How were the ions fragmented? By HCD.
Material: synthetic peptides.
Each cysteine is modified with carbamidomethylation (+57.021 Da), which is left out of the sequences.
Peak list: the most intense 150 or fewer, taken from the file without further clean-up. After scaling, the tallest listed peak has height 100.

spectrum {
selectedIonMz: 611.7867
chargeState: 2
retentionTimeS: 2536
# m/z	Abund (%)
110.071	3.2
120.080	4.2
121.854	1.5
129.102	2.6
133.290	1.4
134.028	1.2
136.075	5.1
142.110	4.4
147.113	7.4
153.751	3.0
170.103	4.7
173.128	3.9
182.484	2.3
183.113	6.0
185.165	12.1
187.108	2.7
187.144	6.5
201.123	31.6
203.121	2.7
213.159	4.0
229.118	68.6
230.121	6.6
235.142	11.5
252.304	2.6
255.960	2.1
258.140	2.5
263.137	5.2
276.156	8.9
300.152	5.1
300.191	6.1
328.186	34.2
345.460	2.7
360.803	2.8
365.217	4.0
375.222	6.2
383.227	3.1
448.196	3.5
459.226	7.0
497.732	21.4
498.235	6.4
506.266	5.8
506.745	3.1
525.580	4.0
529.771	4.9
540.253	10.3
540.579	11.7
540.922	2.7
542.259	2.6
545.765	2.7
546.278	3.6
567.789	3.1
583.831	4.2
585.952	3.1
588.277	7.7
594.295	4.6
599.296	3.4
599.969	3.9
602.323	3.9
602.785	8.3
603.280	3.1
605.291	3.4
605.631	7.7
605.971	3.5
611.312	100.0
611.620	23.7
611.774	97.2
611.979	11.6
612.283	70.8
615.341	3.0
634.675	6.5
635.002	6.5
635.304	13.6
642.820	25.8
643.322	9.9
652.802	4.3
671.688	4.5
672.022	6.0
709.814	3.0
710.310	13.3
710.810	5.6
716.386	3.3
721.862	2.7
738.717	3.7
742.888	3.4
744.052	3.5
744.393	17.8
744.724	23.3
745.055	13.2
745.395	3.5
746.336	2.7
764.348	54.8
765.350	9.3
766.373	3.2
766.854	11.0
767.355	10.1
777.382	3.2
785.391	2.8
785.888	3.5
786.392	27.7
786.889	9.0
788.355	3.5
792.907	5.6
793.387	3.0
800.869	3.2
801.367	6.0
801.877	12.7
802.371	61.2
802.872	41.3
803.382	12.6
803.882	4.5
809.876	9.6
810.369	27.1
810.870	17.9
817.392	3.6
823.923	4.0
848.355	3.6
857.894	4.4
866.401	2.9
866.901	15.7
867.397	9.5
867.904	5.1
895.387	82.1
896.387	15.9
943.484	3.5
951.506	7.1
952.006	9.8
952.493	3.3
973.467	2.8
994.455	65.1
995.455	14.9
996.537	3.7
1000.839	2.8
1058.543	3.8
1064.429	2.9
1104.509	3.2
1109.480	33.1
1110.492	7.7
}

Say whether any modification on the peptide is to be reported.
No, there is none to report.

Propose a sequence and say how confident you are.
  LDVMEEMVEK [0.99]

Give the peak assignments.
129.102 is y1-H2O | 147.113 is y1 | 201.123 is a2 | 229.118 is b2 | 230.121 is b2 isotope | 276.156 is y2 | 300.191 is a3 | 328.186 is b3 | 375.222 is y3 | 448.196 is y7++ | 459.226 is b4 | 497.732 is y8++ | 498.235 is y8++ isotope | 506.266 is y4 | 602.785 is precursor-H2O++ | 635.304 is y5 | 746.336 is y6-H2O | 764.348 is y6 | 765.350 is y6 isotope | 848.355 is b7 | 895.387 is y7 | 896.387 is y7 isotope | 994.455 is y8 | 995.455 is y8 isotope | 1109.480 is y9 | 1110.492 is y9 isotope

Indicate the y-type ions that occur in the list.
y1, y2, y3, y4, y5, y6, y7, y8 and y9.

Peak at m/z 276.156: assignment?
You are looking at y2 at m/z 276.156, which corresponds to the last 2 residues (EK), charge 1+.

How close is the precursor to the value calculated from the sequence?
Since the calculated m/z is 611.7883, the error works out to -2.7 ppm.